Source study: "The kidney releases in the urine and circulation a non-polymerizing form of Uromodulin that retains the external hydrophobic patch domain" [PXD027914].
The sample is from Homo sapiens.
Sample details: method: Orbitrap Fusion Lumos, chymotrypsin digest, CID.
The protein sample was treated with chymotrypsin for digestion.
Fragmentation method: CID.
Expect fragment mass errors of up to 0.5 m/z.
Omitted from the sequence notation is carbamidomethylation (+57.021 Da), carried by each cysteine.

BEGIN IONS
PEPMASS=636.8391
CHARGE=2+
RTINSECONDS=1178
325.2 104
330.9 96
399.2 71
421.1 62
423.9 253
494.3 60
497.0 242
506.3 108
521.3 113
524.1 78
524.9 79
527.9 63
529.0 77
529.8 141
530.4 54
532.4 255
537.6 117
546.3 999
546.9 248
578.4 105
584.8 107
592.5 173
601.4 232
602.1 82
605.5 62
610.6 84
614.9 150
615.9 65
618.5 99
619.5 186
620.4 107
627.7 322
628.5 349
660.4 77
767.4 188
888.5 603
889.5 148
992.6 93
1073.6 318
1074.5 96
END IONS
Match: AKGQPREPQVY (0.99)
Precursor error: +1.1 ppm
Intensity explained: 53%
Bond coverage: 6 of 10
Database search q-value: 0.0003
Observed mass: 1271.664 Da
Specificity: one end was not made by the enzyme
What each peak is: y4 = 506.3 | y7 = 888.5 | y9 = 1073.6 | y10 2+ = 601.4 | b7 = 767.4 | b9 = 992.6 | b9 2+ = 497.0 | b10 2+ = 546.3 | y10-H2O 2+ = 592.5 | y9 2+ or b10-H2O 2+ = 537.6 | precursor-H2O 2+ = 627.7 | y7 iso1 = 889.5 | y9 iso1 = 1074.5